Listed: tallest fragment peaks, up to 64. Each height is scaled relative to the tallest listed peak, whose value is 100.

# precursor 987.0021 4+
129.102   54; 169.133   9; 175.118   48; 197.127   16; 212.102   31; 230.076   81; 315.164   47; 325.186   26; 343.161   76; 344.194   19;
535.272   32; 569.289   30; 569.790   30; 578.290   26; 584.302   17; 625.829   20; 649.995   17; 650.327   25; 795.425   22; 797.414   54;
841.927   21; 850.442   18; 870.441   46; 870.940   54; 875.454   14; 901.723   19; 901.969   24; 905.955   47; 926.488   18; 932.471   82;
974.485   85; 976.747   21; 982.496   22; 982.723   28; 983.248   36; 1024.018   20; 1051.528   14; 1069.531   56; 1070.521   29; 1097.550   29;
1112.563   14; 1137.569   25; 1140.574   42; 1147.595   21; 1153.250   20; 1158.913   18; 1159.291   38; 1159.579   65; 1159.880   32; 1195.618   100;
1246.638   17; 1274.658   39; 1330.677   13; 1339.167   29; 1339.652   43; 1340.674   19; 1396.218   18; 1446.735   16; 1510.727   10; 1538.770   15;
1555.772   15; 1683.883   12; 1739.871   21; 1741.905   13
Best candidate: [+43.0058]-DAIKPNLMQTLEGTPVFVHAGPFANIAHGNSSIIADR, very high, 99%
Modifications: carbamylation on the N-terminus
Elemental formula: C174H274N50O53S
Calculated monoisotopic mass: 3944.0003 Da
Explained intensity: 71%
From protein: C-1-tetrahydrofolate synthase, cytoplasmic (MTHFD1, P11586)
Residues: 617-653
Organism: Homo sapiens
Neutral mass: 3943.979 Da
Stretches of unproven order: D1-A2, P5-L7, Q9-T10, G13-T14, P15-V16, P22-I26, N30-D36
Annotation: 169.133 -> internal-PV-CO | 175.118 -> y1 | 197.127 -> internal-PV | 212.102 -> internal-PN | 230.076 -> b2 | 315.164 -> a3 | 325.186 -> internal-PNL | 343.161 -> b3 | 344.194 -> internal-PVF | 535.272 -> y10 2+ | 569.289 -> b10-H2O 2+ | 569.790 -> b10-NH3 2+ | 578.290 -> b10 2+ | 625.829 -> b11-H2O 2+ | 649.995 -> y19 3+ | 650.327 -> y19 3+ 13C | 795.425 -> b7 | 797.414 -> y23 3+ | 841.927 -> y16 2+ | 870.441 -> y17 2+ | 870.940 -> y17 2+ 13C | 875.454 -> y8 | 905.955 -> y18 2+ | 926.488 -> b8 | 932.471 -> y9 | 974.485 -> y19 2+ | 982.496 -> p-H2O 4+ | 1024.018 -> y20 2+ | 1051.528 -> y10-H2O | 1069.531 -> y10 | 1097.550 -> y21 2+ | 1137.569 -> b10-H2O | 1140.574 -> y11 | 1158.913 -> y33 3+ | 1195.618 -> y23 2+ | 1274.658 -> y25 2+ | 1330.677 -> y26-NH3 2+ | 1339.167 -> y26 2+ | 1538.770 -> b14-NH3 | 1555.772 -> b14 | 1739.871 -> y17

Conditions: Sampled organism(s): Homo sapiens. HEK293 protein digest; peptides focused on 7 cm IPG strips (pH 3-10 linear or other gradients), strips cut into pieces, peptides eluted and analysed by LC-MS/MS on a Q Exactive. Sample details: run type: fraction series; strain: HEK293; material: cells; dose: 1 mg peptide; fraction: 03. Cleavage enzyme: trypsin. Fragmentation used: HCD.